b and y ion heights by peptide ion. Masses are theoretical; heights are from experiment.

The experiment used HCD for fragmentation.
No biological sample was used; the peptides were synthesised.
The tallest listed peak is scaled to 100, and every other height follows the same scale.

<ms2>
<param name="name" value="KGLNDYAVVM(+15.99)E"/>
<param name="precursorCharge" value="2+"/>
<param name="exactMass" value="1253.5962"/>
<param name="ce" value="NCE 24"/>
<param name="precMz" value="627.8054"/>
<mz_values>148.060 295.096 346.174 394.164 413.251 431.227 480.761 493.233 528.278 554.279 564.270 691.341 762.378 861.446 960.515 1107.550</mz_values>
<intensity_values>11.0 100.0 3.0 40.0 1.0 8.0 20.0 4.0 3.0 21.0 2.0 5.0 18.0 67.0 82.0 7.0</intensity_values>
<ion>"y1" "y2" "b6^2" "y3" "b4" "b8^2" "b9^2" "y4" "b5" "b10^2" "y5" "b6" "b7" "b8" "b9" "b10"</ion>
</ms2>

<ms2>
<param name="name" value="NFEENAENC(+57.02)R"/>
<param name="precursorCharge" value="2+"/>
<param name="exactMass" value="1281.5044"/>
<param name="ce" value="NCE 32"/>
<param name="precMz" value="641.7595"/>
<mz_values>175.119 262.119 335.150 391.161 449.193 520.204 578.235 649.272 705.284 763.315 892.358 1021.400 1168.469</mz_values>
<intensity_values>9.0 36.0 10.0 25.0 30.0 3.0 36.0 35.0 1.0 61.0 81.0 100.0 2.0</intensity_values>
<ion>"y1" "b2" "y2" "b3" "y3" "b4" "y4" "y5" "b6" "y6" "y7" "y8" "y9"</ion>
</ms2>

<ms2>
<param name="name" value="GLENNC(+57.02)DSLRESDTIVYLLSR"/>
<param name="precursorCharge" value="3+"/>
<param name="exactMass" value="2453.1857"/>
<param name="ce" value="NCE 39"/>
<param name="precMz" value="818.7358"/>
<mz_values>171.113 175.119 262.151 300.155 375.235 488.319 528.241 651.382 726.396 750.451 782.938 826.454 863.535 883.968 963.983 1021.005 1078.026 1079.609 1142.547 1166.642 1295.684 1490.618</mz_values>
<intensity_values>60.0 78.0 27.0 9.0 40.0 51.0 5.0 99.0 11.0 100.0 13.0 67.0 22.0 19.0 23.0 18.0 25.0 17.0 20.0 19.0 22.0 5.0</intensity_values>
<ion>"b2" "y1" "y2" "b3" "y3" "y4" "b5" "y5" "y12^2" "y6" "y13^2" "y14^2" "y7" "y15^2" "y16^2" "y17^2" "y18^2" "y9" "y19^2" "y10" "y11" "b13"</ion>
</ms2>

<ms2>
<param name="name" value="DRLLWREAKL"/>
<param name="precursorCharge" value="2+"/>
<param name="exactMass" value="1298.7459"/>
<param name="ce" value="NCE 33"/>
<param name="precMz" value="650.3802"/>
<mz_values>132.102 260.197 272.135 331.234 420.746 460.277 485.267 498.303 520.785 584.833 592.867 616.378 684.383 802.457 915.541 1028.625</mz_values>
<intensity_values>5.0 7.0 9.0 3.0 4.0 2.0 8.0 4.0 3.0 48.0 100.0 2.0 3.0 6.0 6.0 10.0</intensity_values>
<ion>"y1" "y2" "b2" "y3" "b6^2" "y4" "b7^2" "b4" "b8^2" "b9^2" "y9^2" "y5" "b5" "y6" "y7" "y8"</ion>
</ms2>